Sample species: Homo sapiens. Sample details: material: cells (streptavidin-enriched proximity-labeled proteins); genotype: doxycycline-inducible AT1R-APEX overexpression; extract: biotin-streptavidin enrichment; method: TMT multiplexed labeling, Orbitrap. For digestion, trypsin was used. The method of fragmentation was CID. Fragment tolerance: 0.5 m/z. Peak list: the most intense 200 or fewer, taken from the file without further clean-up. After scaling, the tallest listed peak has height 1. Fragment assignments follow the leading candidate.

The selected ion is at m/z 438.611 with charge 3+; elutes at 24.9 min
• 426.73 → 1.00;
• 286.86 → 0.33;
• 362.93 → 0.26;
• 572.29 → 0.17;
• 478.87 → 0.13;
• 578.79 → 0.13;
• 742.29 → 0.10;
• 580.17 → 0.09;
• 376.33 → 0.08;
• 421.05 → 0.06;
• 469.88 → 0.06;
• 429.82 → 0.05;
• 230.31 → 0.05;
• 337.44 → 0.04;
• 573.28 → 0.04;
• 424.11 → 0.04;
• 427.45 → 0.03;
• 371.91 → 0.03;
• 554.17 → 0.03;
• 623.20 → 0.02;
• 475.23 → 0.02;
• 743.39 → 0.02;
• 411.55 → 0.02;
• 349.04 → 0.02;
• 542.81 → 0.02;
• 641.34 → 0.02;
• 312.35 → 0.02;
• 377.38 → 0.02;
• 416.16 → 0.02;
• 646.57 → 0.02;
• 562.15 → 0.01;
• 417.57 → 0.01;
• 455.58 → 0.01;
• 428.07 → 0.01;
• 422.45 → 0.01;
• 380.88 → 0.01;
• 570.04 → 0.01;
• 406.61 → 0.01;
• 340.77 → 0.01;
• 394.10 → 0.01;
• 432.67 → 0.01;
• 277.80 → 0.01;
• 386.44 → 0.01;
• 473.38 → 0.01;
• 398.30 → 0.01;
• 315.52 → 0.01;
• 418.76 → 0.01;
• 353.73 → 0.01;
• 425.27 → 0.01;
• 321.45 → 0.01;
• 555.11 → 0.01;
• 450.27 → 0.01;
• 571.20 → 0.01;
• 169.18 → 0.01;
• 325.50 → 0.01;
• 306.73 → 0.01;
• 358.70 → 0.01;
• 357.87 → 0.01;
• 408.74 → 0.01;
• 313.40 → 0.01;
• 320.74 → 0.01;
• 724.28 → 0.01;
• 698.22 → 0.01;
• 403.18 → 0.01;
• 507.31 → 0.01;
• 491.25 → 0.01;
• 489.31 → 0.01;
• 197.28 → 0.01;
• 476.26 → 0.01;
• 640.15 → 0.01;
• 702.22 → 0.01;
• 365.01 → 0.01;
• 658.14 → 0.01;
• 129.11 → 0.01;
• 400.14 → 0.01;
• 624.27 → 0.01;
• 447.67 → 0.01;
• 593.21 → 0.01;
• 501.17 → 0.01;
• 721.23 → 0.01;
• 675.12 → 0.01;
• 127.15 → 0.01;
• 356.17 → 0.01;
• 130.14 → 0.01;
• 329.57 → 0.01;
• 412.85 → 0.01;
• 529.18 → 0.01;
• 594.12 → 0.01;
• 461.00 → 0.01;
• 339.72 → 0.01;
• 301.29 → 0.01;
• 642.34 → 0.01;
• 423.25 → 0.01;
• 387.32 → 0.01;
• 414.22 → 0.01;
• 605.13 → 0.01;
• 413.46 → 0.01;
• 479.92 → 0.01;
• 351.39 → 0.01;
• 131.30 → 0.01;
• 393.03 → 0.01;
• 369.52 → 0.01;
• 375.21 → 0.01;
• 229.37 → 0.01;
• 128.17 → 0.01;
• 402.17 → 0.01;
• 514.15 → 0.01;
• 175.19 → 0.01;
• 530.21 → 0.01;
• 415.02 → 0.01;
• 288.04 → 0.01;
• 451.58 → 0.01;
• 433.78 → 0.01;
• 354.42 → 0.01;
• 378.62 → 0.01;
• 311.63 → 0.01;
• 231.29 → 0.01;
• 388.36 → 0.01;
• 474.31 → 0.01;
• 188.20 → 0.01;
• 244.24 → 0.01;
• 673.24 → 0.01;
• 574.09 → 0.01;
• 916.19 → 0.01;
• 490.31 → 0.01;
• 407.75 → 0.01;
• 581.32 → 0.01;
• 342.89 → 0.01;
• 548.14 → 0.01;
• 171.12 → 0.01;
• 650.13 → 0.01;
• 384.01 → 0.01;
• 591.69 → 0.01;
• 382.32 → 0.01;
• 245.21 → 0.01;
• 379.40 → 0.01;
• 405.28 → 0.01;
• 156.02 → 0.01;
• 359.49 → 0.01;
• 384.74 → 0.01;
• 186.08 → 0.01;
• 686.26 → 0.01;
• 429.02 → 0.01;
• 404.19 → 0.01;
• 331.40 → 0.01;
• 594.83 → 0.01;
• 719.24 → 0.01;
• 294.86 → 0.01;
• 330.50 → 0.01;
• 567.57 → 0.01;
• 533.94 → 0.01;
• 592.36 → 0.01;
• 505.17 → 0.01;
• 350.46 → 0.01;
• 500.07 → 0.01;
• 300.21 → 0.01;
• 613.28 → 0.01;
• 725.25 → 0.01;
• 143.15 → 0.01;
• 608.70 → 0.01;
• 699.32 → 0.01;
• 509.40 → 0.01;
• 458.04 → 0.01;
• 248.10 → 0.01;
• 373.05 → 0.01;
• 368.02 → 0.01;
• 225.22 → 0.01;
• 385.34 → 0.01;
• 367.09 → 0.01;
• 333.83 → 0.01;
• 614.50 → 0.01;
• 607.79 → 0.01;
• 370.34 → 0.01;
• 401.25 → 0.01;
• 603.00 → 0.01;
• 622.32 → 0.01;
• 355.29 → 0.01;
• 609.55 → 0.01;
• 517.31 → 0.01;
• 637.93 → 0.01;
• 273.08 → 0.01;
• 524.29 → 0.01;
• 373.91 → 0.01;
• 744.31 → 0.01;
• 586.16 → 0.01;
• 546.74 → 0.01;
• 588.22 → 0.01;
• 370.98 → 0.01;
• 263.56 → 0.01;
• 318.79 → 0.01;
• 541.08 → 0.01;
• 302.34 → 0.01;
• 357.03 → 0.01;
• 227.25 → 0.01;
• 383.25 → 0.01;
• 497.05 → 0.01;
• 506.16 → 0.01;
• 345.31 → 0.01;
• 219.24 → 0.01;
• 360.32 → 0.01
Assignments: [(376.33, "y1 +K[TMT6plex]"), (475.23, "y2 +V"), (572.29, "y3 +P"), (286.86, "y3++"), (337.44, "y4++ +T"), (554.17, "b4"), (742.29, "b6 +ST"), (469.88, "b8++ +PV"), (623.20, "b5-H2O"), (362.93, "b6-H2O++"), (377.38, "y1 M+1"), (476.26, "y2 M+1"), (555.11, "b4 M+1"), (573.28, "y3 M+1"), (624.27, "b5-H2O M+1")]
Peptide candidates:
1. [TMT6plex]-PGAVSTPVK[TMT6plex]: 0.99
PTMs: a TMT 6/10/11-plex tag on the N-terminus and a TMT 6/10/11-plex tag on K9
Calculated mass: 1312.8120 Da
Bond coverage: 5 of 8
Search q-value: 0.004
Protein: Tight junction protein 1 (TJP1, Q07157)
Organism: Homo sapiens
Order taken from the database: P1-V4